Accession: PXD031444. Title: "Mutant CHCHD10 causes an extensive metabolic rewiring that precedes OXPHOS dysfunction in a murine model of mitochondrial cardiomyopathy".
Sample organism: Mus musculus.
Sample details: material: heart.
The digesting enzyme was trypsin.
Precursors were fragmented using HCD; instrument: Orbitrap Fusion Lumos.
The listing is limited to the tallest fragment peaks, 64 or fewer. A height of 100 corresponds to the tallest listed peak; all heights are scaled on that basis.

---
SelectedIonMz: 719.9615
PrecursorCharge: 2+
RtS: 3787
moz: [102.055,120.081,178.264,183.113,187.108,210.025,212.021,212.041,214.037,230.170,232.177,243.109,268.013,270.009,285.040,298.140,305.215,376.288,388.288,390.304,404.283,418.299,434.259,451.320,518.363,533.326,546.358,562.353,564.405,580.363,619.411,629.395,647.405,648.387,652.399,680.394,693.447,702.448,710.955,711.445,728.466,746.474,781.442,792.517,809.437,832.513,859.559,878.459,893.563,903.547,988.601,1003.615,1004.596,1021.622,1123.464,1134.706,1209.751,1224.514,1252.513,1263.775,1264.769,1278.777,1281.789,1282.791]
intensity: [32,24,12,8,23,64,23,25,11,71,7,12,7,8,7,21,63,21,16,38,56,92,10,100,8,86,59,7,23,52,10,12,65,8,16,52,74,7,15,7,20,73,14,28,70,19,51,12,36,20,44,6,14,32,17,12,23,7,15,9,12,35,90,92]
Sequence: [TMTpro]-LQTVLEK[TMTpro] 99%
Monoisotopic mass: 1437.9052 Da | Mass error: +2.2 ppm | Explained intensity: 47% | Bonds covered: 6 of 6 | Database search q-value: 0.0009 | Protein: Alpha-parvin (Parva, Q9EPC1) | Residues: 157-163 | Organism: Mus musculus | Order not fixed by the main ion series: none
Matched peaks:
m/z 102.06: imm E
m/z 305.22: cleaved tag
m/z 390.30: a1
m/z 418.30: b1
m/z 451.32: y1
m/z 518.36: a2
m/z 546.36: b2
m/z 562.35: y2-H2O
m/z 580.36: y2
m/z 619.41: a3
m/z 629.40: b3-H2O
m/z 647.41: b3
m/z 693.45: y3
m/z 710.96: prec-H2O++
m/z 711.45: prec-NH3++
m/z 728.47: b4-H2O
m/z 746.47: b4
m/z 792.52: y4
m/z 859.56: b5
m/z 893.56: y5
m/z 988.60: b6
m/z 1003.62: y6-H2O
m/z 1004.60: y6-NH3
m/z 1021.62: y6